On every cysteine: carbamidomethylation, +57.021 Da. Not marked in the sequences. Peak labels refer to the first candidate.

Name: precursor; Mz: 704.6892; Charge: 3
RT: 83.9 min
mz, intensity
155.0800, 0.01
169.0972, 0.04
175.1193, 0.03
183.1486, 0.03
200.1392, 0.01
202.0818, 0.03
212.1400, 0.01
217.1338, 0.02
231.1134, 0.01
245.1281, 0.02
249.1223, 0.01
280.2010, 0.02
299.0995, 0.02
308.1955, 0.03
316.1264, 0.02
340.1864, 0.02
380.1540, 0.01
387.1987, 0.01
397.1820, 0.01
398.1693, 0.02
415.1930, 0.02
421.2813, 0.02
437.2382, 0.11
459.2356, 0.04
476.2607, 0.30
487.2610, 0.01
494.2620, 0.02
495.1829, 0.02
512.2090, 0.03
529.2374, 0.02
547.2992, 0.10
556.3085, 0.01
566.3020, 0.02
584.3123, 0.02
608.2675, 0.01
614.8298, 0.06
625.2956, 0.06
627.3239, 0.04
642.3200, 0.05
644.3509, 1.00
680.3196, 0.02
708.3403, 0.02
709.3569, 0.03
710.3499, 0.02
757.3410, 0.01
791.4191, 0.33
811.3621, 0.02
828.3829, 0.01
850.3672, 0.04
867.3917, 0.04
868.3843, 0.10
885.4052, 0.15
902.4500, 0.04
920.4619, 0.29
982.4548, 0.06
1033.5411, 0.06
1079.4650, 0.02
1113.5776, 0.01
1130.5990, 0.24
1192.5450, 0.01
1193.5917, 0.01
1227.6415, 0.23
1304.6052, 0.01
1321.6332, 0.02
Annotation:
y1 +R: 175.12
y4 +PFG: 476.26
y5 +A: 547.30
y6 +P: 644.35
y7 +F: 791.42
y8 +E: 920.46
y9 +I: 1033.54
y10 +P: 1130.60
y11 +P: 1227.64
b2 +SN: 202.08
b4 +GG: 316.13
b5 +V: 415.19
b6 +N: 529.24
b7 +I: 642.32
b8 +D: 757.34
b9 +A: 828.38
b10 +G: 885.41
b11 +P: 982.45
b14 +PIE: 1321.63
y4-NH3: 459.24
y6-NH3: 627.32
y8-H2O: 902.45
y10-NH3: 1113.58
b4-NH3: 299.10
b5-H2O: 397.18
b5-NH3: 398.17
b6-NH3: 512.21
b7-NH3: 625.30
b9-NH3: 811.36
b10-H2O: 867.39
b10-NH3: 868.38
b14-NH3: 1304.61
a5: 387.20
int GP: 155.08
int PA: 169.10
int FP-CO: 217.13
int FP: 245.13
int PPI: 308.20
int PIE: 340.19
int PPIE: 437.24
Shortlist:
#1 SNGGVNIDAGPPIEFPAPFGR, 0.99
Modified residues: none | Elemental formula: C95H142N26O29 | Calculated mass: 2111.0436 Da | Precursor mass error: +1.0 ppm | Matched intensity: 88% | Cleavages seen: 16 of 20 | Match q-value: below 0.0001 | Protein: ATP citrate synthase (acl2, A0A8S8ZNP2) | Species: Sordaria macrospora | Observed mass: 2111.046 Da | Order not shown by the fragments: S1-N2, P18-G20

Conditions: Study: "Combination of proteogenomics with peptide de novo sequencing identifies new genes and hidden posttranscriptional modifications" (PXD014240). The material is from Sordaria macrospora. Sample details: strain: R19027 (wild type); genotype: wild type; genome: PRJNA391581; material: mycelium; time: 7 days; medium: BMM liquid medium; method: trypsin digestion, pH 8. The protein sample was treated with trypsin for digestion.